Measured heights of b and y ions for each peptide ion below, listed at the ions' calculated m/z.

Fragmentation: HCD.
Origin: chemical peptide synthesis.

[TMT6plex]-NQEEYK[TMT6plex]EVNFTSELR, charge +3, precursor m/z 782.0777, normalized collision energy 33
175.119 | 25 y1;
288.203 | 61 y2;
344.213 | 8 b1;
472.272 | 6 b2;
504.278 | 2 y4;
601.314 | 11 b3;
605.325 | 4 y5;
625.843 | 15 b6++;
690.364 | 26 b7++;
726.406 | 11 y10++;
730.357 | 13 b4;
739.898 | 23 b8++;
752.394 | 6 y6;
796.920 | 22 b9++;
807.938 | 18 y11++;
866.437 | 12 y7;
870.454 | 18 b10++;
872.459 | 8 y12++;
920.978 | 9 b11++;
936.981 | 7 y13++;
964.494 | 12 b12++;
965.505 | 13 y8;
1001.010 | 13 y14++;
1029.015 | 38 b13++;
1085.557 | 24 b14++;
1094.548 | 100 y9

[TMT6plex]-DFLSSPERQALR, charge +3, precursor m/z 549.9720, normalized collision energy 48
175.119 | 82 y1;
288.203 | 8 y2;
322.204 | 8 y5++;
345.197 | 92 b1;
359.240 | 13 y3;
435.251 | 6 y7++;
478.767 | 3 y8++;
487.299 | 22 y4;
492.266 | 100 b2;
522.283 | 3 y9++;
578.825 | 2 y10++;
581.309 | 9 b8++;
605.350 | 38 b3;
643.400 | 1 y5;
645.338 | 3 b9++;
652.359 | 7 y11++;
692.382 | 17 b4;
737.399 | 5 b11++;
779.414 | 8 b5;
1005.509 | 2 b7;
1289.669 | 1 b9

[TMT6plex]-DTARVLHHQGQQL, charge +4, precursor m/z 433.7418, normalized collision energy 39
132.102 | 14 y1;
337.195 | 18 b4++;
341.536 | 1 b7+++;
345.197 | 13 b1;
386.729 | 6 b5++;
387.223 | 16 b8+++;
429.574 | 1 y11+++;
429.909 | 22 b9+++;
443.271 | 8 b6++;
446.245 | 3 b2;
448.916 | 26 b10+++;
491.602 | 7 b11+++;
511.801 | 100 b7++;
517.282 | 2 b3;
580.330 | 37 b8++;
644.360 | 6 b9++;
672.870 | 6 b10++;
673.383 | 5 b4;
736.900 | 2 b11++;
885.536 | 2 b6;
1022.594 | 4 b7

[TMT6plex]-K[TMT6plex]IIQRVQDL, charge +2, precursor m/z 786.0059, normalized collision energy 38
375.187 | 3 y3;
471.331 | 9 b4++;
549.382 | 22 b5++;
587.428 | 22 b1;
598.916 | 9 b6++;
630.357 | 4 y5;
662.945 | 19 b7++;
700.512 | 9 b2;
720.459 | 100 b8++;
813.596 | 6 b3;
871.500 | 12 y7;
941.655 | 4 b4;
984.584 | 12 y8

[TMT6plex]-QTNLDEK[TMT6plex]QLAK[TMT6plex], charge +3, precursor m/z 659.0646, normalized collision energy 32
358.229 | 23 b1;
376.276 | 18 y1;
447.313 | 22 y2;
459.276 | 5 b2;
523.360 | 26 y5++;
560.397 | 12 y3;
573.319 | 7 b3;
587.882 | 100 y6++;
644.369 | 26 b7++;
645.395 | 19 y7++;
686.403 | 4 b4;
688.456 | 10 y4;
701.937 | 4 y8++;
708.398 | 16 b8++;
758.959 | 9 y9++;
764.940 | 17 b9++;
800.459 | 12 b10++;
801.430 | 61 b5;
809.482 | 31 y10++;
930.473 | 12 b6

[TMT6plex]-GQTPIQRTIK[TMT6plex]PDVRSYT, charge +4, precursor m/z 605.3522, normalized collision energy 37
120.066 | 4 y1;
283.129 | 2 y2;
287.192 | 3 b1;
415.250 | 8 b2;
505.801 | 5 b7++;
516.298 | 27 b3;
522.305 | 1 y11+++;
528.000 | 8 b10+++;
556.325 | 2 b8++;
564.991 | 1 y12+++;
597.838 | 4 y8++;
598.693 | 100 b12+++;
612.867 | 1 b9++;
625.330 | 50 y5;
631.716 | 4 b13+++;
635.037 | 2 y14+++;
654.380 | 4 y9++;
704.904 | 5 y10++;
726.435 | 4 b5;
782.954 | 2 y11++;
837.410 | 3 y7;
854.493 | 1 b6;
952.052 | 2 y14++

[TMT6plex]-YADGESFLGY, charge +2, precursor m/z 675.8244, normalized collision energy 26
182.081 | 12 y1;
239.103 | 17 y2;
352.187 | 7 y3;
393.234 | 1 b1;
464.271 | 2 b2;
579.298 | 5 b3;
636.319 | 2 b4;
765.362 | 15 b5;
852.394 | 46 b6;
999.462 | 100 b7;
1112.546 | 28 b8;
1169.568 | 12 b9

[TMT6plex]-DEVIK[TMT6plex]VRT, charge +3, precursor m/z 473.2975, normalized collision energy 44
120.066 | 4 y1;
276.167 | 8 y2;
345.197 | 56 b1;
366.750 | 2 y4++;
375.235 | 6 y3;
423.292 | 3 y5++;
472.826 | 8 y6++;
474.240 | 100 b2;
522.329 | 70 b5++;
537.348 | 13 y7++;
571.863 | 20 b6++;
573.308 | 73 b3;
686.392 | 20 b4;
732.493 | 2 y4;
845.577 | 2 y5

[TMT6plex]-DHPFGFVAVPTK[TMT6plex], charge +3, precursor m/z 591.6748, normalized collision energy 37
241.632 | 2 b2++;
287.692 | 18 y3++;
290.158 | 2 b3++;
345.197 | 9 b1;
363.692 | 12 b4++;
376.276 | 38 y1;
392.203 | 54 b5++;
465.737 | 65 b6++;
477.323 | 26 y2;
482.256 | 39 b2;
515.271 | 28 b7++;
550.790 | 10 b8++;
574.376 | 100 y3;
673.445 | 11 y4;
714.914 | 1 y11++;
726.377 | 4 b4;
744.482 | 8 y5;
783.399 | 8 b5;
930.467 | 8 b6;
1029.536 | 6 b7;
1100.573 | 5 b8

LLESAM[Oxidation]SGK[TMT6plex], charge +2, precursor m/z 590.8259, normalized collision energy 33
227.175 | 59 b2;
334.186 | 22 y4++;
356.218 | 14 b3;
369.704 | 7 y5++;
376.276 | 23 y1;
413.221 | 7 y6++;
433.297 | 60 y2;
443.250 | 6 b4;
477.742 | 10 y7++;
514.287 | 6 b5;
520.329 | 100 y3;
534.284 | 9 y8++;
661.323 | 2 b6;
667.365 | 48 y4;
738.402 | 19 y5;
825.434 | 32 y6;
954.476 | 17 y7